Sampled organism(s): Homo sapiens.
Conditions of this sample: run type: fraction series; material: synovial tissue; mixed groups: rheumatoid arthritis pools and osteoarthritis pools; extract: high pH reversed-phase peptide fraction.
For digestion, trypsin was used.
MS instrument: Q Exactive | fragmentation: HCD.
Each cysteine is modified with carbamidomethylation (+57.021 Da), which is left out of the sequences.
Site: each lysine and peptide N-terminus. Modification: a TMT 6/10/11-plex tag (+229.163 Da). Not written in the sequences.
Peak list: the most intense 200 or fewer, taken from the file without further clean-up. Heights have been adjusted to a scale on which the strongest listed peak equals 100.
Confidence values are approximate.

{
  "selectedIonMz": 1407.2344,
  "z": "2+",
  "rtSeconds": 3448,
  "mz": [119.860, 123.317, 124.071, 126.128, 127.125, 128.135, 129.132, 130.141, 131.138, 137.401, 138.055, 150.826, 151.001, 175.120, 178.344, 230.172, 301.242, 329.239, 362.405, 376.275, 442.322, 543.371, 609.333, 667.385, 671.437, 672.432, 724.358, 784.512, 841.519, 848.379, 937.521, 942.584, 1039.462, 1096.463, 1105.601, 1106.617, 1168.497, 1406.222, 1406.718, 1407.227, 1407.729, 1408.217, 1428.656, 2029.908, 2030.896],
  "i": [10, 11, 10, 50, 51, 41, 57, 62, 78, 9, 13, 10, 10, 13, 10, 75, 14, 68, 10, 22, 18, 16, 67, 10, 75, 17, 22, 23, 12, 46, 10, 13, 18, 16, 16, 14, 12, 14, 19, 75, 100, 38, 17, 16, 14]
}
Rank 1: VLTQIGTSIQDFIEAEDDLSSFR, 0.99
Modified residues: only the fixed ones
Elemental formula: C121[13C]4H198N29[15N]O43
Calculated mass: 2812.4334 Da
Intensity explained: 76%
Measured neutral mass: 2812.454 Da
Order not shown by the fragments: S8-D11, F12-I13, A15-D17, L19-F22
Marked peaks: 126.13 tag reporter, 127.13 tag reporter, 128.14 tag reporter, 129.13 tag reporter, 130.14 tag reporter, 131.14 tag reporter, 175.12 y(1), 230.17 tag ion, 301.24 a(1), 329.24 b(1), 442.32 b(2), 543.37 b(3), 609.33 y(5), 671.44 b(4), 724.36 y(6), 784.51 b(5), 841.52 b(6), 942.58 b(7), 1039.46 y(9), 1168.50 y(10), 1407.23 prec(2+), 1407.73 prec(2+) isotope, 1428.66 y(12), 2029.91 y(18), 2030.90 y(18) isotope